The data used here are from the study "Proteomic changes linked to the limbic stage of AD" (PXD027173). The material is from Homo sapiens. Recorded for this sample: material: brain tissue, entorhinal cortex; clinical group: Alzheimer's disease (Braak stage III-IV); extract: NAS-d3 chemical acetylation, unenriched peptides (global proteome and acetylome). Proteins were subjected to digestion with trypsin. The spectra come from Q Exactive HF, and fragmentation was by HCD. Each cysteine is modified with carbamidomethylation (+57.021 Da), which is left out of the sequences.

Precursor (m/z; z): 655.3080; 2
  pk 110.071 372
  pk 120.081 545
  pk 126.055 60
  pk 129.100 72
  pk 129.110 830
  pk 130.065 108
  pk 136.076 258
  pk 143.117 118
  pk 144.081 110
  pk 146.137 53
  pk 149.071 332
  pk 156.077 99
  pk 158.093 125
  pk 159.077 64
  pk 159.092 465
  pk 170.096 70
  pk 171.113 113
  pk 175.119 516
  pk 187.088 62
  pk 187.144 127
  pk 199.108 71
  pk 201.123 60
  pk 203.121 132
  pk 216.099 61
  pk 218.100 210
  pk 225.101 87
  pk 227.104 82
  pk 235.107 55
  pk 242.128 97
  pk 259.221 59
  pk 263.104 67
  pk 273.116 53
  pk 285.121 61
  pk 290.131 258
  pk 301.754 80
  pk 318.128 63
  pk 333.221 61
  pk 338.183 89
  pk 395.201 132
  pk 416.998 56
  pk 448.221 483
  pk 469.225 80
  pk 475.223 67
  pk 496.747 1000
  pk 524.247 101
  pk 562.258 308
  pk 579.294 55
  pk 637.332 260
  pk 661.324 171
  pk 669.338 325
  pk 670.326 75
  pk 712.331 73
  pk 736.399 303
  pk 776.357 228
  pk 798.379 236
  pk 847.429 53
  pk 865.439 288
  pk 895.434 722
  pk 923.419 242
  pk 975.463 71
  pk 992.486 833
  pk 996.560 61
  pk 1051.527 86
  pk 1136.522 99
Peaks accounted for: 136.08 immonium Y | 158.09 y1-NH3 | 159.09 immonium W | 175.12 y1 | 199.11 int(PE-CO) | 201.12 int(SI) | 227.10 int(PE) | 290.13 a2 | 318.13 b2 | 338.18 y2 | 448.22 y7(2+) | 469.23 y3 | 496.75 y8(2+) | 669.34 y5 | 798.38 y6 | 895.43 y7 | 975.46 y8-NH3 | 992.49 y8
ID: WMPPESIMYR - 0.99
Mods: none
Formula: C60H88N14O15S2
Error: +1.5 ppm
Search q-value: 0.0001
Neutral mass: 1308.601 Da
Looks chimeric with: GTGGVDTAAVGGVFDVSNADR (3+), giving 159.08 b2 | 216.10 b3 | 475.22 y4 | 562.26 y5 | 661.32 y6 | 776.36 y7 | 923.42 y8